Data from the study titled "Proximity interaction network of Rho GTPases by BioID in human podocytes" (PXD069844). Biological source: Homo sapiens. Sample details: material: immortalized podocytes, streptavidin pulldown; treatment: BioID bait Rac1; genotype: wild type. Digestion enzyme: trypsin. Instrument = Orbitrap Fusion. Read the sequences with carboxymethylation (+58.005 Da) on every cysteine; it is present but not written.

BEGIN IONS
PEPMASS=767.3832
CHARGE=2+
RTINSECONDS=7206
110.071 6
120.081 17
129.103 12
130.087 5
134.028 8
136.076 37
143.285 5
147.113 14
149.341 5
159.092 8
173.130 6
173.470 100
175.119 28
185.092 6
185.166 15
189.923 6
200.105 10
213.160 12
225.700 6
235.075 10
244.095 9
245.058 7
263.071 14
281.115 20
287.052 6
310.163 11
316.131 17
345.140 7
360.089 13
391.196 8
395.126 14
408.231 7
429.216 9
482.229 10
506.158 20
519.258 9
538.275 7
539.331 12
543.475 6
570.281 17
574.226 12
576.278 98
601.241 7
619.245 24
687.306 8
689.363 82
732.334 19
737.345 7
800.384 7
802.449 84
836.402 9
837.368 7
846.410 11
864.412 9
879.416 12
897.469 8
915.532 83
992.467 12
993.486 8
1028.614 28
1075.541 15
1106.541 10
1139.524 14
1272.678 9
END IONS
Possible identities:
1) CTDQLLLLGQTDR (0.99)
Modified residues: only the fixed ones
Molecular formula: C63H108N18O24S
Calculated monoisotopic mass: 1532.7505 Da
Explained intensity: 49%
From protein: WD repeat-containing protein 11 (WDR11, Q9BZH6)
Taxon: Homo sapiens
Measured neutral mass: 1532.752 Da
Order not shown by the fragments: C1-T2, D3-Q4, T11-D12
Peaks accounted for:
y5	576.278
y7	802.449
y8	915.532
y6	689.363
y9	1028.614
y1	175.119
b5	619.245
b4	506.158
b6	732.334
b2	263.071
b3-H2O	360.089
a2	235.075
internal DQ	244.095
y4	519.258
y3	391.196
a1	134.028
b5-H2O	601.241
b2-H2O	245.058